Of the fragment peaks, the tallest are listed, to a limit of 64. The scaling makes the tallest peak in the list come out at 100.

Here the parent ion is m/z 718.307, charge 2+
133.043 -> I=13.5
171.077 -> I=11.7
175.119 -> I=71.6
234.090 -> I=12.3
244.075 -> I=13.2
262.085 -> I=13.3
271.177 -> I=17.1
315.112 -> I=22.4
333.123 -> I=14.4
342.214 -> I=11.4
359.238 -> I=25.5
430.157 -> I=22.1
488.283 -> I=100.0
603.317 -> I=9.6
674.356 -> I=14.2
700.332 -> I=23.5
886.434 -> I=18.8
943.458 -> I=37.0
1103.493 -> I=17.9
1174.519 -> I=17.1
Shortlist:
- C(cam)TAC(cam)GPDAQQTAR (0.99)
Mods: carbamidomethylation on C1 and carbamidomethylation on C4
Theoretical neutral mass: 1434.5980 Da
Explained intensity: 57%
Bond coverage: 7 of 12
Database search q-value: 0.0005
Matched peaks: a1 = 133.04 | y1 = 175.12 | a2 = 234.09 | b2-H2O = 244.08 | b2 = 262.09 | b3-H2O = 315.11 | b3 = 333.12 | y5 = 603.32 | y6 = 674.36 | y8 = 886.43 | y9 = 943.46 | y10 = 1103.49 | y11 = 1174.52

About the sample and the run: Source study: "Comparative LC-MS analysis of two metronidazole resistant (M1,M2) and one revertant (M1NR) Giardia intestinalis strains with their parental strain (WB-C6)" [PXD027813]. Sampled organism(s): Giardia lamblia ATCC 50803. Recorded for this sample: material: trophozoite cells; medium: TYI-S-33; strain: WB-C6; genotype: parental, metronidazole sensitive. Protease: trypsin. Data were collected with HCD fragmentation on Q Exactive Plus.